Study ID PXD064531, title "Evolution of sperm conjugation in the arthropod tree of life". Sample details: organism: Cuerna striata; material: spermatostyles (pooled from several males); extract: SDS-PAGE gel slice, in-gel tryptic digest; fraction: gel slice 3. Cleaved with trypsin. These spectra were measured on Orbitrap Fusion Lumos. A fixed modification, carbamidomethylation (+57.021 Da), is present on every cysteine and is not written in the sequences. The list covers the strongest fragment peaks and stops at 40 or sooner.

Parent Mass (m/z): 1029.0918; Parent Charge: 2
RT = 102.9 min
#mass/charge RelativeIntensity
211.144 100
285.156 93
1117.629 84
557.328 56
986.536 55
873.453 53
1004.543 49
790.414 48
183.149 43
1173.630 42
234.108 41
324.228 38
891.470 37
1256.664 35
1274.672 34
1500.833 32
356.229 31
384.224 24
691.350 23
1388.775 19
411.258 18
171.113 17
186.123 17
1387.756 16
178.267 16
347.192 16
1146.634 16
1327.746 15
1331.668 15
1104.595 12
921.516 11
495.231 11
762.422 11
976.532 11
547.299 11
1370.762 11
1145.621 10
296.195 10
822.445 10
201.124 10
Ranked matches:
1. AVNVPVVGGHSGVTIIPLISQ [0.90]
Modified residues: none | Error: +0.5 ppm | Explained intensity: 40% | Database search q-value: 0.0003 | Protein: Malate dehydrogenase (g.17591, A0A1B6F1E5) | Order not shown by the fragments: A1-V2, P5-V13, P17-L18, S20-Q21
Identified fragments:
y2	234.108
y3	347.192
y5	557.328
b2	171.113
b3	285.156
b4	384.224
b13	1173.630
b14	1274.672
b15	1387.756
b14-18	1256.664
a4	356.229
int VPV	296.195
int IIP	324.228
int PLIS	411.258
int PVVGGH	547.299